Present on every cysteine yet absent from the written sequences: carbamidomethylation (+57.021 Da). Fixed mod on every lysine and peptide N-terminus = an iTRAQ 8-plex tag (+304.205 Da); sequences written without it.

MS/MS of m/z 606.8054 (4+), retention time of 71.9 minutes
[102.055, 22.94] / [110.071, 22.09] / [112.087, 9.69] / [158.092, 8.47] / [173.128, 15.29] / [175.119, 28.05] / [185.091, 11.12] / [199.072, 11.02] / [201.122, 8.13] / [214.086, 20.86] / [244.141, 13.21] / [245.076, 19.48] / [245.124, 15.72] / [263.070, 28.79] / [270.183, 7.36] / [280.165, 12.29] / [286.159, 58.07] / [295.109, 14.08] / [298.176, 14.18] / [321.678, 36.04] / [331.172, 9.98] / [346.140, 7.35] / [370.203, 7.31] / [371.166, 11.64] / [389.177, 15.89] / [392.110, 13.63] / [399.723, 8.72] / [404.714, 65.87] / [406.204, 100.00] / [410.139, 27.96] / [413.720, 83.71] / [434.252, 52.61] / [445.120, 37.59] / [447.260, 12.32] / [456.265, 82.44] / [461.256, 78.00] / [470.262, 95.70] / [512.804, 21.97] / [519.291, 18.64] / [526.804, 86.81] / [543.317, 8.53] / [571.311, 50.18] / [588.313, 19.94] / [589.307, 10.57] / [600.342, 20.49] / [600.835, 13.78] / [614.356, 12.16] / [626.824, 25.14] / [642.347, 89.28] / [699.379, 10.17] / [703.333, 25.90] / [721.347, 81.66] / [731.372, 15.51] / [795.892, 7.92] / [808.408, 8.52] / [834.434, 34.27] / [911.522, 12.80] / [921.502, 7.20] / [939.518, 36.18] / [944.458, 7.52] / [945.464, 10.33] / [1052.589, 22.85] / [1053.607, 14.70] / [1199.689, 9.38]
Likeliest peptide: EHAPSIIFM(+15.99)DEIDSIGSSR
Confidence: secure
Mods: oxidation on M9
Theoretical neutral mass: 2423.1945 Da
Share of listed intensity explained: 86%
Cleavages seen: 14 of 18
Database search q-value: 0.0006
Protein: 26S proteasome regulatory subunit 8 (Psmc5, P62198)
Residues: 240-258
Measured neutral mass: 2423.192 Da
Residues the ladder does not order: M9-D10, D13-S14, G16-S18
Annotation: [(102.06, "immonium E"), (110.07, "immonium H"), (112.09, "immonium R-NH3"), (158.09, "y1-NH3"), (173.13, "internal SI-CO"), (175.12, "y1"), (185.09, "internal PS"), (201.12, "internal SI"), (244.14, "y2-H2O"), (245.08, "internal DE"), (245.12, "y2-NH3"), (263.07, "internal M(+15.99)D"), (280.17, "internal PSI-H2O"), (286.16, "b2++"), (295.11, "internal FM(+15.99)"), (298.18, "internal PSI"), (321.68, "b3++"), (331.17, "y3-H2O"), (370.20, "b4++"), (389.18, "y4-NH3"), (392.11, "internal M(+15.99)DE"), (404.71, "b5-H2O++"), (406.20, "y4"), (410.14, "internal FM(+15.99)D"), (413.72, "b5++"), (434.25, "b1"), (461.26, "b6-H2O++"), (470.26, "b6++"), (519.29, "y5"), (526.80, "b7++"), (543.32, "a2"), (571.31, "b2"), (588.31, "y6-H2O"), (589.31, "y6-H2O isotope"), (600.34, "b8++"), (600.84, "b8++ isotope"), (614.36, "a3"), (642.35, "b3"), (703.33, "y7-H2O"), (721.35, "y7"), (731.37, "b10++"), (795.89, "b11++"), (808.41, "b5-H2O"), (834.43, "y8"), (911.52, "a6"), (921.50, "b6-H2O"), (939.52, "b6"), (944.46, "b14-H2O++"), (945.46, "y9-H2O"), (1052.59, "b7"), (1053.61, "b7 isotope"), (1199.69, "b8")]

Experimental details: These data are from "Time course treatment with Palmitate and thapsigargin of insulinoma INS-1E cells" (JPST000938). The sample analysed here came from Rattus rattus. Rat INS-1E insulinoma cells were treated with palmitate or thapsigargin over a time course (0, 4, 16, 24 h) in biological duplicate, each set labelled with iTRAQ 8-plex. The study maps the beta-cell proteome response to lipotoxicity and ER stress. The sample: material: INS-1E insulinoma cells; strain: INS-1E. The proteins had been digested by trypsin. For these measurements the instrument was LTQ Orbitrap Velos and fragmentation was done by HCD.